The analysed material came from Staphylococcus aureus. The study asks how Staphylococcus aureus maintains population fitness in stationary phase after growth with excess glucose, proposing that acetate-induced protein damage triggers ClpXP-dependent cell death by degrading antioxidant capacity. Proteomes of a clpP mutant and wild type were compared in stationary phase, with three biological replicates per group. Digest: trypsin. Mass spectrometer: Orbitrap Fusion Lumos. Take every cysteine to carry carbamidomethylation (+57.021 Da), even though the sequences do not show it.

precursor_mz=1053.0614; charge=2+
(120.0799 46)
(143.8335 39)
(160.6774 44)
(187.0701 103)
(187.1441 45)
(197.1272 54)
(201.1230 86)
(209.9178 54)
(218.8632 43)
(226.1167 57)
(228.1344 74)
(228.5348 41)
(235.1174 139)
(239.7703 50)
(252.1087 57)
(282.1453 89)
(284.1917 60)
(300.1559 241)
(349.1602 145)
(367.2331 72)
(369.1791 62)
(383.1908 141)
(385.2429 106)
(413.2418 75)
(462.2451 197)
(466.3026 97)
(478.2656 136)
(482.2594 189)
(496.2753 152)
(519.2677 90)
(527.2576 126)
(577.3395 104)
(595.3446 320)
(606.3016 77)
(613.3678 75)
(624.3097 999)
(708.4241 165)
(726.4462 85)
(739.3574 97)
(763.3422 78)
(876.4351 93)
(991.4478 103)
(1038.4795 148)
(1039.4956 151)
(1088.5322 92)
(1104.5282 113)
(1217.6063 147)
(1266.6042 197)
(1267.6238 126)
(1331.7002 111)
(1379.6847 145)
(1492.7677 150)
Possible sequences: {"EGLLTVLILDGLEDPHNLGS": "90%"}
Mods: none | Theoretical neutral mass: 2104.1052 Da | Mass error: +1.4 ppm | Bond coverage: 9 of 19 | Source protein: Putative TrmH family tRNA/rRNA methyltransferase (rlmB, A0AAW4Y7P0) | Residues: 92-111 | Observed mass: 2104.108 Da | Cleavage: one end was not made by the enzyme | Residues the ladder does not order: E1-G2, T5-V6, L9-D10, G11-D14, H16-S20
Peak identities: 527.2576 is y5, 624.3097 is y6, 1038.4795 is y10, 1266.6042 is y12, 1379.6847 is y13, 1492.7677 is y14, 187.0701 is b2, 300.1559 is b3, 413.2418 is b4, 613.3678 is b6, 726.4462 is b7, 606.3016 is y6-H2O, 282.1453 is b3-H2O, 496.2753 is b5-H2O, 595.3446 is b6-H2O, 708.4241 is b7-H2O, 385.2429 is a4, 201.1230 is int. TV, 228.1344 is int. NL, 235.1174 is int. PH, 252.1087 is int. HN, 349.1602 is int. PHN, 462.2451 is int. PHNL, 519.2677 is int. PHNLG